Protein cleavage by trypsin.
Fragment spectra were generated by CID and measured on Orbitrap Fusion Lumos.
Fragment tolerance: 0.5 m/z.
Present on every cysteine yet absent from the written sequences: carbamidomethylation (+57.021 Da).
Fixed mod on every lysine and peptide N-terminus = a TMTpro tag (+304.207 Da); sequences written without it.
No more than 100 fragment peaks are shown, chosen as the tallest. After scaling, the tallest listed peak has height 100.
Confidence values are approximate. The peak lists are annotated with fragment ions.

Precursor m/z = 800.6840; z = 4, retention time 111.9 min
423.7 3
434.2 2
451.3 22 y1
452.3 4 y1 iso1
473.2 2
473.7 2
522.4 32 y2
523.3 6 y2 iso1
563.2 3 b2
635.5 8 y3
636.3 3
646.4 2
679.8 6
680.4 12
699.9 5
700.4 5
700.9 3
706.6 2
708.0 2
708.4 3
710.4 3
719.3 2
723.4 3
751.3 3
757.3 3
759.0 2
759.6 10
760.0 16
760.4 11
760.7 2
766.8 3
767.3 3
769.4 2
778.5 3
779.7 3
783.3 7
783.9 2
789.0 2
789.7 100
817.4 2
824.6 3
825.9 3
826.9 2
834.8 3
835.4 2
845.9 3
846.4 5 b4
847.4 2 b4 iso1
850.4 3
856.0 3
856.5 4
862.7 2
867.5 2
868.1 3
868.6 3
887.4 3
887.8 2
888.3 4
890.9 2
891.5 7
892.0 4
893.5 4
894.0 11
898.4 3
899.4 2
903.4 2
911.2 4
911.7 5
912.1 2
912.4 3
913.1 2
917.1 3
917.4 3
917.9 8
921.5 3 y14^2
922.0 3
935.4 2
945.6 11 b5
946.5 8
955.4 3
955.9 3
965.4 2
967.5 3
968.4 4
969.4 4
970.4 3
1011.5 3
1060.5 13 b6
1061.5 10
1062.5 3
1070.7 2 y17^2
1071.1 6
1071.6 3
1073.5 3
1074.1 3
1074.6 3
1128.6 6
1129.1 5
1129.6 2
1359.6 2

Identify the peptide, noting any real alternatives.
EEPWVDPNSPVLLEDPVLCALAK
How sure: confident, 99%

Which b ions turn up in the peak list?
b2, b4, b5 and b6.

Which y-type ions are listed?
y1, y2, y3, y14 and y17.